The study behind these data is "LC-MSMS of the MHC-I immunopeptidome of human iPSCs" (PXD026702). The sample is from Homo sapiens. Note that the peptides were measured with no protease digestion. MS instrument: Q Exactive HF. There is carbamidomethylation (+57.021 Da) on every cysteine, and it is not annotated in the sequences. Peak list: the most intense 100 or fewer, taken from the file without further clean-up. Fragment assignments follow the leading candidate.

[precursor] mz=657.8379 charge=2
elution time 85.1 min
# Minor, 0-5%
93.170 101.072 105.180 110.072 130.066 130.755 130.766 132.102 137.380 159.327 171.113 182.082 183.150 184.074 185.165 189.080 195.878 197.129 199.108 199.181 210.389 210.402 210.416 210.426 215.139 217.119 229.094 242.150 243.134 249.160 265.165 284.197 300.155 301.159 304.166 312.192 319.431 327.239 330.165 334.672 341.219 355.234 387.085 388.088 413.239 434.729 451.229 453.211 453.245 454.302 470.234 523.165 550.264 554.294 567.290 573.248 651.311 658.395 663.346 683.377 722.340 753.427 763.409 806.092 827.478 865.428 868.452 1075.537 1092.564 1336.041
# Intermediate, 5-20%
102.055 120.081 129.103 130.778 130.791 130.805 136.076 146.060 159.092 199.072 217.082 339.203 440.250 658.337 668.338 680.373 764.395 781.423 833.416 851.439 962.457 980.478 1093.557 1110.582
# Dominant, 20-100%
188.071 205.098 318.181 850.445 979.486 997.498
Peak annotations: 205.098 y1 +W | 318.181 y2 +L | 199.108 b2 +TP | 312.192 b3 +L | 440.250 b4 +Q | 554.294 b5 +N | 668.338 b6 +N | 781.423 b7 +L | 868.452 b8 +S | 997.498 b9 +E | 1110.582 b10 +L | 651.311 b6-NH3 | 763.409 b7-H2O | 764.395 b7-NH3 | 850.445 b8-H2O | 979.486 b9-H2O | 1092.564 b10-H2O | 1093.557 b10-NH3 | 171.113 a2 | 284.197 a3 | 753.427 a7 | 199.072 int SE-H2O | 215.139 int EL-CO | 217.082 int SE | 229.094 int NN | 242.150 int LQ | 243.134 int EL | 330.165 int LSE | 339.203 int PLQ | 453.245 int PLQN | 470.234 int LQNN | 567.290 int PLQNN | 680.373 int PLQNNL | 101.072 imm. Q | 102.055 imm. E | 159.092 imm. W
Interpretation: TPLQNNLSELW
Est. probability: 99%
Modified residues: none | Chemical formula: C59H91N15O19 | Theoretical neutral mass: 1313.6616 Da | Mass error: -0.2 ppm | Explained intensity: 52% | Bond coverage: 9 of 10 | Protein: Lymphoid-specific helicase (HELLS, Q9NRZ9) | Taxon: Homo sapiens | Observed mass: 1313.661 Da